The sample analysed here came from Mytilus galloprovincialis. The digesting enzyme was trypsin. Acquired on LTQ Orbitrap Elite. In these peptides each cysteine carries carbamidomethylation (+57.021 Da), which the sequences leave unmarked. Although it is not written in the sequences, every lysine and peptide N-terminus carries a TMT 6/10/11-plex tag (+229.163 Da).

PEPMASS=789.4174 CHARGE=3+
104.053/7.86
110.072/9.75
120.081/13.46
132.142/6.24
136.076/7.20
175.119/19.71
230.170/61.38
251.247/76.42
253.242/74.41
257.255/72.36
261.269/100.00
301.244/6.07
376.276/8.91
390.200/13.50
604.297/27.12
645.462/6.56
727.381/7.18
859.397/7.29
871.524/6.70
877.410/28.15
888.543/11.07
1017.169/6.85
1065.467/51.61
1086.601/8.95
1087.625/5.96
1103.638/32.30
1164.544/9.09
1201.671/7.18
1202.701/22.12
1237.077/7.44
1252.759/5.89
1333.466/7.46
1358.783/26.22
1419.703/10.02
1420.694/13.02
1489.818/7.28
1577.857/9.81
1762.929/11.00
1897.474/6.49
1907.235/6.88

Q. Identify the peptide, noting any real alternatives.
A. CVDWSMGVVSQGADKLR - 0.99

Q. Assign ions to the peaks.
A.
whole tag 230.17
b7 1065.47
y8 1103.64
b5 877.41
b3 604.30
y11 1358.78
y9 1202.70
y1 175.12
b1 390.20
y6 888.54
y14 1762.93
b8 1164.54
y8-17 1086.60
immonium M 104.05
b5-18 859.40
y12 1489.82
y6-17 871.52
y3 645.46

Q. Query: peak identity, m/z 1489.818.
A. m/z 1489.818 is labelled y12, which refers to the last 12 residues (MGVVSQGADKLR), charge 1+.

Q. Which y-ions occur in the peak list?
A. y1, y3, y6, y8, y9, y11, y12 and y14.

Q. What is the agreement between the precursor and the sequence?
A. Theoretical m/z 789.4169; mass error +0.7 ppm.

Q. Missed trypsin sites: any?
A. Cleavage was missed after K15, for a total of 1.